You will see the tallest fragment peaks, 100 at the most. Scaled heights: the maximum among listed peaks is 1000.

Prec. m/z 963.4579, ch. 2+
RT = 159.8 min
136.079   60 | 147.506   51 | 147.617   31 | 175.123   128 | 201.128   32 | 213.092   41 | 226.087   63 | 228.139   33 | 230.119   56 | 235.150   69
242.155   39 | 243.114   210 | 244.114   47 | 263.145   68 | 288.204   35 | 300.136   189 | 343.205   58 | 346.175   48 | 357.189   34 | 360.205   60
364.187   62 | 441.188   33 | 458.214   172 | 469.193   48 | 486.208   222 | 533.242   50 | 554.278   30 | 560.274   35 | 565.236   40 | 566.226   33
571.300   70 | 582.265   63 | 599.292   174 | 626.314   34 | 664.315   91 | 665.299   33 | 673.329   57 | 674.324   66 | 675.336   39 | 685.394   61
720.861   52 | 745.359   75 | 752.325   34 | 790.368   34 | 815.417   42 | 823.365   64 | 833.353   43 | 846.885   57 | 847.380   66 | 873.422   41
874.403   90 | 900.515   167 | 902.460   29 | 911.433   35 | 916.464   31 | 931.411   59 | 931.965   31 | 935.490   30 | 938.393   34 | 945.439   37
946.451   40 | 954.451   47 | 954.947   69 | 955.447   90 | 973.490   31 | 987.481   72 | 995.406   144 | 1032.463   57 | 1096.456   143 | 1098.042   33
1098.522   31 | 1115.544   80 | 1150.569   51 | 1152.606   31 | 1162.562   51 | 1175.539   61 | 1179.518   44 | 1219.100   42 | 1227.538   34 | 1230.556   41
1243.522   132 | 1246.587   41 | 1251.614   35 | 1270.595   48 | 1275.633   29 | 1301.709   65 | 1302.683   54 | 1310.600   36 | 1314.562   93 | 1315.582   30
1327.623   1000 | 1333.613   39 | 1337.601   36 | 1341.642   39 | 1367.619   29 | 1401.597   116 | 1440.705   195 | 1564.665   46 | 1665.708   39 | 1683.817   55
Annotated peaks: 360.205 = y3; 560.274 = y5; 674.324 = y6; 745.359 = y7; 874.403 = y8; 987.481 = y9; 1115.544 = y10; 1230.556 = y11; 1327.623 = y12; 664.315 = y12^2; 1440.705 = y13; 720.861 = y13^2; 1683.817 = y15; 300.136 = b3; 486.208 = b4; 599.292 = b5; 1098.522 = y10-17; 1310.600 = y12-17; 582.265 = b5-17; 458.214 = a4; 571.300 = a5; 954.451 = precursor-18^2; 954.947 = precursor-17^2; 357.189 = internal-GWL; 955.447 = precursor-17^2 13C
Assignment: NQGWLPDQLEANAEGQR (99%)
Mods: none
Molecular formula: C81H124N26O29
Monoisotopic mass: 1924.9028 Da
Precursor mass error: -0.8 ppm
Explained intensity: 43%
Measured neutral mass: 1924.901 Da
Probably mixed in: YVTYSAFTGDASVM(+15.99)EDR (2+), giving 364.187 = b3; 566.226 = y4; 752.325 = y6; 823.365 = y7; 938.393 = y8; 995.406 = y9; 1096.456 = y10; 1243.522 = y11; 1314.562 = y12; 1401.597 = y13; 1564.665 = y14; 1665.708 = y15

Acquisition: Experimental condition: organism: Synechococcus; treatment: cyanophage infection. Peptides were produced with trypsin as the protease. The peptide ions were fragmented by HCD; the mass spectrometer was Q Exactive.